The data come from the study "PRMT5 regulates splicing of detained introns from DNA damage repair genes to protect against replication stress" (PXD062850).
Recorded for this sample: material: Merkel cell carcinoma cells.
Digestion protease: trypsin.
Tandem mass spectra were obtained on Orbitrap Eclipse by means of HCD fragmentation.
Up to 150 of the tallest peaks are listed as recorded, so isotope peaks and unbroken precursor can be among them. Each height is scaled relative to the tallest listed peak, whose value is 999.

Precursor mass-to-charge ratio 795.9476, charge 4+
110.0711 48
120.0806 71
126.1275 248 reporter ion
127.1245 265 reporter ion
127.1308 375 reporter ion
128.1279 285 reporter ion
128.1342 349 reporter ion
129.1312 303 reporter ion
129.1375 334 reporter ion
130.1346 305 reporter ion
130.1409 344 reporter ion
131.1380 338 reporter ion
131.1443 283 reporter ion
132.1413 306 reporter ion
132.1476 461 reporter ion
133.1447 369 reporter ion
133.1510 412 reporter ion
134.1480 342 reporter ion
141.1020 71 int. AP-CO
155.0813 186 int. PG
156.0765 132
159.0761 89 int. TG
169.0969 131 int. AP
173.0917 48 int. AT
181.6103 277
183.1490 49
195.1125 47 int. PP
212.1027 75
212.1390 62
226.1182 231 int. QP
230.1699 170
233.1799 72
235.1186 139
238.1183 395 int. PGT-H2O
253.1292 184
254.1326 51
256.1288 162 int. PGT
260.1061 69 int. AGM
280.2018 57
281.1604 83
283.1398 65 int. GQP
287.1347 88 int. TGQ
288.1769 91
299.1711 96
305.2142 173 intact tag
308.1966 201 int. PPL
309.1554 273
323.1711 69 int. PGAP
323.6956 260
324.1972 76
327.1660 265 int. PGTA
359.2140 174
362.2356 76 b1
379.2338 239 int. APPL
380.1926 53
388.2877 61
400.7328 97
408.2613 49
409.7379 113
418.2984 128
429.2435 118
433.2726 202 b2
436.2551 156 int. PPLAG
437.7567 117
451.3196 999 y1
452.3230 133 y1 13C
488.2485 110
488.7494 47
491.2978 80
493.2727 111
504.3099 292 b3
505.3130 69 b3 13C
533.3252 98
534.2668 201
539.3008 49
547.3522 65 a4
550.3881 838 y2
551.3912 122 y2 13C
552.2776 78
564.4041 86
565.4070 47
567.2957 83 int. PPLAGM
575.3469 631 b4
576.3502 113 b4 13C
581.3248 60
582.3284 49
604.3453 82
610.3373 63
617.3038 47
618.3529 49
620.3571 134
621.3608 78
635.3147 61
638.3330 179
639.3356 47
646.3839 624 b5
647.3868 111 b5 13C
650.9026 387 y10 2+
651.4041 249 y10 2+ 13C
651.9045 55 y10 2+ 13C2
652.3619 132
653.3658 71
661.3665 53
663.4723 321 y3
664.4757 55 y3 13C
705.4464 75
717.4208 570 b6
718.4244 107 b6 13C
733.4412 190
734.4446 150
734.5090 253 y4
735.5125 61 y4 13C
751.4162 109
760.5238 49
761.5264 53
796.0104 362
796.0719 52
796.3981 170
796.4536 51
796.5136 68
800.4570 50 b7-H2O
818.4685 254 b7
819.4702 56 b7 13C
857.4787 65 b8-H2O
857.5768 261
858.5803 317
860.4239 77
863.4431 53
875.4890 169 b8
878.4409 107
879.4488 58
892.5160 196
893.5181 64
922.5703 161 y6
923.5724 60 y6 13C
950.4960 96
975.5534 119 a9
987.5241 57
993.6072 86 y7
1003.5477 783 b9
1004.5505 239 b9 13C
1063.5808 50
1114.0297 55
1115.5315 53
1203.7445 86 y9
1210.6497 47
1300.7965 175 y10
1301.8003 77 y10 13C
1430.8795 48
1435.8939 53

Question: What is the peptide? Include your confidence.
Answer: (+304.21)-GAAAAATGQPGTAPAGTPGAPPLAGMAIVK(+304.21)
Confidence: 0.99
Could also be: none close